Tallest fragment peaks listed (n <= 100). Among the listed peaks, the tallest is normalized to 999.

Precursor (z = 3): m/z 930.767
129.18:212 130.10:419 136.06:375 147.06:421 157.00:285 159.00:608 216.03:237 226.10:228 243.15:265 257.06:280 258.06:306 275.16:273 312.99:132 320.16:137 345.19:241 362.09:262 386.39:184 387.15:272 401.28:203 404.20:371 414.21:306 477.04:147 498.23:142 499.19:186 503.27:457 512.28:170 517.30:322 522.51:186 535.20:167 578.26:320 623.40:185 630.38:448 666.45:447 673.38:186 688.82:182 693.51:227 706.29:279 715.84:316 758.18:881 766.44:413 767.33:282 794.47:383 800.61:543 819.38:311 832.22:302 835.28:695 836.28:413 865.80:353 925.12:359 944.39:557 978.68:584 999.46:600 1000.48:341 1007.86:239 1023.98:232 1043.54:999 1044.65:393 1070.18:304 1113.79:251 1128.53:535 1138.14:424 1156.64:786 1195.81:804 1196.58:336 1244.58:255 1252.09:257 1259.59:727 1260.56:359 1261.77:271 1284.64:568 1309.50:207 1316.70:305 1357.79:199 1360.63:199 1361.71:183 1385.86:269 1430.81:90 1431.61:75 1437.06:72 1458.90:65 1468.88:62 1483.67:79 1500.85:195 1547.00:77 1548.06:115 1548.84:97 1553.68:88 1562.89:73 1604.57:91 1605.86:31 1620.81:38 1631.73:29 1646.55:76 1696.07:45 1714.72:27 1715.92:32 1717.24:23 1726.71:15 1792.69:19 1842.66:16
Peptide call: SANQDYRPPSQWTMEGYLYVQEK - 98%
Elemental formula: C124H180N32O40S
Explained intensity: 38%
Bonds covered: 13 of 22
From protein: Rho GTPase-activating protein 42 (Arhgap42, B2RQE8)
Position in protein: 221-243
Species: Mus musculus
Observed mass: 2789.279 Da
Ions assigned:
147.06,y(1)
404.20,y(3)
503.27,y(4)
666.45,y(5)
999.46,y(8)
1128.53,y(9)
1259.59,y(10)
630.38,y(10)^2+
1360.63,y(11)
978.68,y(16)^2+
1138.14,y(18)^2+
1195.81,y(19)^2+
1316.70,y(21)^2+
401.28,b(4)
835.28,b(7)
1244.58,b(11)
715.84,b(12)^2+
766.44,b(13)^2+
832.22,b(14)^2+
387.15,y(3)-17
498.23,b(5)-18
499.19,b(5)-17
136.06,immonium Y
836.28,b(7) isotope
1000.48,y(8) isotope
1260.56,y(10) isotope
1361.71,y(11) isotope

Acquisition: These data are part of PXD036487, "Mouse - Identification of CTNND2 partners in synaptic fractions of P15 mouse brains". Species sampled: Mus musculus. Sample conditions: strain: Swiss; material: brain synaptic membrane fraction; time: postnatal day 15. The sample was digested using trypsin. Peptides were fragmented with HCD and the spectra were recorded on Orbitrap Fusion. Low-resolution MS/MS; allow 0.5 m/z on fragment masses.